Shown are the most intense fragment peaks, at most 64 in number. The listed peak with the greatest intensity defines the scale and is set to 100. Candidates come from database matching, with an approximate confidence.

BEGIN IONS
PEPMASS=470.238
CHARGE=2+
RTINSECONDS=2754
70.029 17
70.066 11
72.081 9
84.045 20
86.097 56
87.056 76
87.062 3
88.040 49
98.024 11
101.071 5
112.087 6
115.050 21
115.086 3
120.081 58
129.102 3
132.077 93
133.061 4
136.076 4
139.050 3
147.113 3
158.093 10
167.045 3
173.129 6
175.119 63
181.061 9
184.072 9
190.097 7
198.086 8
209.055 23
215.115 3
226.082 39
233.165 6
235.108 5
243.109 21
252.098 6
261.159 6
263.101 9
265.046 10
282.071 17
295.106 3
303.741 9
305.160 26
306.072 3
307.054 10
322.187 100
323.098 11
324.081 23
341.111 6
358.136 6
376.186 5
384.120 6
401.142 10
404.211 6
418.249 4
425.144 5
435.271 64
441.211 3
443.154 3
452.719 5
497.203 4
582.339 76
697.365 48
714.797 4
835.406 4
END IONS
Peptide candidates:
* NQDFIFR (prob. 0.99)
Modifications: none
Chemical formula: C43H62N12O12
Backbone bonds with an ion: 5 of 6
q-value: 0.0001
Order not shown by the fragments: N1-Q2
What each peak is: y1 (175.119), y2 (322.187), y3 (435.271), y4 (582.339), y5 (697.365), b2 (243.109), b3 (358.136), y1-NH3 (158.093), y2-NH3 (305.160), y6-H2O++ (404.211), b2-NH3 (226.082), b3-NH3 (341.111), a1 (87.056), a2 (215.115), internal FI-CO (233.165), internal DF-CO (235.108), internal FI (261.159), internal DF (263.101), internal DFI (376.186), immonium Q-NH3 (84.045), immonium L/I (86.097), immonium D (88.040), immonium Q (101.071), immonium R-NH3 (112.087), immonium F (120.081)

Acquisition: Sample species: Fructobacillus tropaeoli. Sample details: strain: CRL 2034; material: cell-free extract; medium: MRSf; time: 24 h growth; extract: size-exclusion chromatography selenium peak fraction, trypsin digest. Digestion protease: trypsin. Setup: Q Exactive HF, HCD.